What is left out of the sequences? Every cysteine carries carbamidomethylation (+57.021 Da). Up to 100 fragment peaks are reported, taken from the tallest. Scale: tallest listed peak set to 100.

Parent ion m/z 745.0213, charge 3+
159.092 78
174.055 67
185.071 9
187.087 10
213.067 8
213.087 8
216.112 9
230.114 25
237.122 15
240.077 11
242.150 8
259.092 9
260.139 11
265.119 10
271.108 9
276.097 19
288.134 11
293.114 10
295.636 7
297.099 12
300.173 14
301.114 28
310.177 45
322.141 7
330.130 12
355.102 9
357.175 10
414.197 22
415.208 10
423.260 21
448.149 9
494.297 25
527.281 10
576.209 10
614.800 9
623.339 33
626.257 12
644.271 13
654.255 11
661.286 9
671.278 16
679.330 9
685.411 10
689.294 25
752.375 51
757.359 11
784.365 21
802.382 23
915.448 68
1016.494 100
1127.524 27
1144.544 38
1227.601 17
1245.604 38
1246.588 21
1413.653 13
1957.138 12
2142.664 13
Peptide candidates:
1. GW[+31.9898]GDQLIWTQTYEEALYK | good, 90%
Mods: dioxidation on W2 | Precursor error: +2.0 ppm | Intensity explained: 74% | Bond coverage: 14 of 17 | Organism: Homo sapiens
Annotation: {"W immonium": 159.092, "TQ internal": 230.114, "TY-CO internal": 237.122, "QL internal": 242.150, "EE internal": 259.092, "WT-CO internal": 260.139, "TY internal": 265.119, "b2": 276.097, "WT internal": 288.134, "YE internal": 293.114, "IW internal": 300.173, "GDQ internal": 301.114, "y2": 310.177, "EEA internal": 330.130, "DQL internal": 357.175, "GDQL internal": 414.197, "y3": 423.260, "b4": 448.149, "y4": 494.297, "b5": 576.209, "y10-NH3^2": 614.800, "y5": 623.339, "b6-H2O": 671.278, "b6": 689.294, "y6": 752.375, "b7-H2O": 784.365, "b7": 802.382, "y7": 915.448, "y8": 1016.494, "y9-NH3": 1127.524, "y9": 1144.544, "y10-H2O": 1227.601, "y10": 1245.604, "y11-H2O": 1413.653}

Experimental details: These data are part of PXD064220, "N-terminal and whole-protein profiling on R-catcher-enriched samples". The sample comes from Homo sapiens. Sample conditions: material: cell line lysate, R-catcher-enriched proteins; treatment: R-catcher pull-down (N-terminal arginylation binder); extract: whole-protein tryptic digest, high-pH RPLC fractionated; fraction: high-pH fraction 11. Proteins were proteolysed with trypsin. Acquisition details: instrument Q Exactive, fragmentation HCD.